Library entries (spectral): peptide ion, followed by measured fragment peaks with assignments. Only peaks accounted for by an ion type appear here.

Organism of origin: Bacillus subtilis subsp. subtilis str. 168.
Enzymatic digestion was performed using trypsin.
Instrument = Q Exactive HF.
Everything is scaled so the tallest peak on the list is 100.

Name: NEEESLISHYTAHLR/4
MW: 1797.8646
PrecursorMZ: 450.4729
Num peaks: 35
102.055 44 Imm-E
110.072 47 Imm-H
136.076 11 Imm-Y
173.128 36 SL-CO internal
175.119 14 y1
197.103 10 SH-CO internal
201.123 16 SL internal
213.135 13 y3 2+
216.098 53 a2
225.098 50 SH internal
226.082 23 b2-H2O
231.098 13 EE-CO internal
241.082 22 EE-H2O internal
244.093 38 b2
259.092 10 EE internal
288.203 20 y2
299.827 14 y7 3+
328.838 18 y8 3+
366.533 15 y9 3+
366.867 17 y9 3+ iso1
380.708 13 y6 2+
404.227 17 y10 3+
425.262 11 y3
433.238 14 y11 3+
433.573 21 y11 3+ iso1
476.253 17 y12 3+
483.748 17 y8-H2O 2+
492.754 100 y8 2+
496.298 13 y4
549.296 68 y9 2+
597.346 36 y5
605.838 16 y10 2+
649.355 27 y11 2+
760.410 38 y6
984.499 11 y8
ID confidence: confident, 99%

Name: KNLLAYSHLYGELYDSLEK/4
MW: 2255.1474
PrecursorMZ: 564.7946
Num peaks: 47
102.055 7 Imm-E
110.072 10 Imm-H
129.102 25 y1-H2O
130.086 5 y1-NH3
136.076 100 Imm-Y
147.113 8 y1
173.129 3 SL-CO internal
187.072 3 GE internal
201.124 5 SL internal
203.066 2 DS internal
221.092 2 YG internal
226.119 2 b2-NH3
249.160 5 LY-CO internal
251.103 3 YS internal
258.145 10 y2-H2O
276.155 10 y2
277.155 2 LY internal
279.098 6 YD internal
296.153 2 y5 2+
298.140 5 DSL-H2O internal
316.150 3 DSL internal
338.219 2 b3-H2O
339.203 2 b3-NH3
348.119 2 YDS-H2O internal
350.135 4 YGE internal
356.229 3 b3
366.130 3 YDS internal
368.680 2 y6-H2O 2+
377.684 15 y6 2+
389.240 5 y3
434.227 4 y7 2+
464.257 9 b8 2+
469.314 3 b4
476.272 20 y4
520.798 8 b9 2+
540.350 2 b5
573.288 4 y5-H2O
591.299 42 y5
602.330 7 b10 2+
630.841 8 b11 2+
695.362 54 b12 2+
742.898 4 b13-H2O 2+
751.904 25 b13 2+
754.362 26 y6
867.446 3 y7
927.504 3 b8
1040.586 2 b9
ID confidence: confident, 99%